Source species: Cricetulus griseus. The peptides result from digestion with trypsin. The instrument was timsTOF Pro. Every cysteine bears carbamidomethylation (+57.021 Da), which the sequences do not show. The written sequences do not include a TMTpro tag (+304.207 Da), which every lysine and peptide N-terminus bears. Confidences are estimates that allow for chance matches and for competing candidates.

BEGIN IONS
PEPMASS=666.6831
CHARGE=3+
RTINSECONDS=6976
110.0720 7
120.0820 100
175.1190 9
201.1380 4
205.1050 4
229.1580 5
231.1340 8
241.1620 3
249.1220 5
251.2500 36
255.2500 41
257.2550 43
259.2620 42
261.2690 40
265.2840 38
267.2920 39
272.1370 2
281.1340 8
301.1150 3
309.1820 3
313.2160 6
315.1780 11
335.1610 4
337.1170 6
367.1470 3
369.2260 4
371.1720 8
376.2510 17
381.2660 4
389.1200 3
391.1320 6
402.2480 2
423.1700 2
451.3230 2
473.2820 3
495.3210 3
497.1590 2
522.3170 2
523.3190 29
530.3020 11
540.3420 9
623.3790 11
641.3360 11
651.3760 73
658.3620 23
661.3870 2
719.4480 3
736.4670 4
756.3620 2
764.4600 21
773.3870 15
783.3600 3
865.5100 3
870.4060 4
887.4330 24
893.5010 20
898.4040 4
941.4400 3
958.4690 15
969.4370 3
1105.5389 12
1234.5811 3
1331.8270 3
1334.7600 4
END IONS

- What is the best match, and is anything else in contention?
  AFQIEFANDQGAINR
Confidence: 0.99

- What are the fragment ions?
  imm(F) = 120.08, y1 = 175.12, y2-NH3 = 272.14, int AND = 301.12, b1 = 376.25, y3 = 402.25, y4 = 473.28, a2 = 495.32, b2 = 523.32, y5 = 530.30, a3 = 623.38, y6-NH3 = 641.34, b3 = 651.38, y6 = 658.36, a4 = 736.47, y7-NH3 = 756.36, b4 = 764.46, y7 = 773.39, a5 = 865.51, y8-NH3 = 870.41, y8 = 887.43, b5 = 893.50, y9-NH3 = 941.44, y9 = 958.47, y10 = 1105.54, y11 = 1234.58

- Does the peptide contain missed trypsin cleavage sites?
  No.

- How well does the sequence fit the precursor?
  Taking 666.6837 as the calculated m/z, the error equals -0.8 ppm.

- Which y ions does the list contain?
  y1, y3, y4, y5, y6, y7, y8, y9, y10 and y11.